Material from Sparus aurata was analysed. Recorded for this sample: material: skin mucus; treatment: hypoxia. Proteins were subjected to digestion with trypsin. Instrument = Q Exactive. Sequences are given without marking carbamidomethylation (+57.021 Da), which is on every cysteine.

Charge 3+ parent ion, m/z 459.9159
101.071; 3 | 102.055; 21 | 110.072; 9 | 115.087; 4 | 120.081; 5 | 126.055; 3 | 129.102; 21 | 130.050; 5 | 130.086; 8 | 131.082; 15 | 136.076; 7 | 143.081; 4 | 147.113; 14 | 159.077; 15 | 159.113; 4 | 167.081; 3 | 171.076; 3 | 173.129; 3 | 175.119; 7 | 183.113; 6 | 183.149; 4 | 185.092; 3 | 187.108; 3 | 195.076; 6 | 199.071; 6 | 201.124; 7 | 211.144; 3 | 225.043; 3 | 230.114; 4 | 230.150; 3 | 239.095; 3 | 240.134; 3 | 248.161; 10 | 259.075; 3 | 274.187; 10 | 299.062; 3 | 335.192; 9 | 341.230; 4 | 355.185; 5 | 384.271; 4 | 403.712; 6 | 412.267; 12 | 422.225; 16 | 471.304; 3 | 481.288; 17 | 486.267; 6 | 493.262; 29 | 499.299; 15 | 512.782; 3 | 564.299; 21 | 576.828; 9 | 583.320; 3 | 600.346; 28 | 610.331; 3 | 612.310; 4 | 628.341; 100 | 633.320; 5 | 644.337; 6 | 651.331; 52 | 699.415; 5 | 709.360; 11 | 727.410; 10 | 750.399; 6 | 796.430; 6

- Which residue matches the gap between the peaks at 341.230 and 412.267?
  The difference is 71.037, which corresponds to alanine (A), residue mass 71.037.

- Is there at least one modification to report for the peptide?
  No modification to report.

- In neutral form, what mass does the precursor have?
  In daltons, 1376.726, from (m/z − 1.00728) × 3.

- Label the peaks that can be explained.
  147.113 y1 +K, 248.161 y2 +T, 335.192 y3 +S, 422.225 y4 +S, 493.262 y5 +A, 564.299 y6 +A, 651.331 y7 +S, 750.399 y8 +V, 341.230 b3 +RLA, 412.267 b4 +A, 499.299 b5 +S, 628.341 b6 +E, 727.410 b7 +V, 129.102 y1-H2O, 130.086 y1-NH3, 230.150 y2-H2O, 633.320 y7-H2O, 481.288 b5-H2O, 610.331 b6-H2O, 796.430 b8-H2O, 384.271 a4, 471.304 a5, 600.346 a6, 699.415 a7, 115.087 int. AA-CO, 131.082 int. AS-CO, 143.081 int. AA, 159.077 int. AS, 159.113 int. VS-CO, 187.108 int. VS, 230.114 int. AAS, 102.055 E immonium

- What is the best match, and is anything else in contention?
  RLAASEVSAASSTK
Match probability: 99%

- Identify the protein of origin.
  Echinoderm microtubule-associated protein-like 4 (LOC115597163, A0A671XXX1), residues 58 to 71.